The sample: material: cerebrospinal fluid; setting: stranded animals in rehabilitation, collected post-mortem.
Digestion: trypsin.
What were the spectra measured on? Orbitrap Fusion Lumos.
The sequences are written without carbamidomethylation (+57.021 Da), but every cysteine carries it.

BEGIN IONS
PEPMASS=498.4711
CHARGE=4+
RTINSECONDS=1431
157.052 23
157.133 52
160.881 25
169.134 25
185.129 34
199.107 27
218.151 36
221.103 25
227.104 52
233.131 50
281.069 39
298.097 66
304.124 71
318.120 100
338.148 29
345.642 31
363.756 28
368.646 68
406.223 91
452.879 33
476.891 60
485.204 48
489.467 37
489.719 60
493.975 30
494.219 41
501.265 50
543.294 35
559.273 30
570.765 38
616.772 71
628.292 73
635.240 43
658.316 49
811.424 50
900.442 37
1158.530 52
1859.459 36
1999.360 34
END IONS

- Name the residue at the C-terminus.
  K, that is, lysine.

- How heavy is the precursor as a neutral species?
  The value is 1989.855 Da, the product of (m/z − 1.00728) and 4.

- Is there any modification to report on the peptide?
  No, none.

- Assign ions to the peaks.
  y4 = 406.223, y5 = 543.294, y6 = 658.316, y8 = 900.442, y10 = 1158.530, y11++ = 628.292, y12+++ = 452.879, b2 = 298.097, b5 = 635.240, b5++ = 318.120, b6++ = 368.646, y10-H2O++ = 570.765, prec-H2O++++ = 493.975, prec-NH3++++ = 494.219, internal-TP = 199.107, internal-PE = 227.104, internal-HAE = 338.148

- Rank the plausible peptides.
  1. CHAEHTPEEEIDHTGTK, 99%

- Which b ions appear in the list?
  b2, b5 and b6.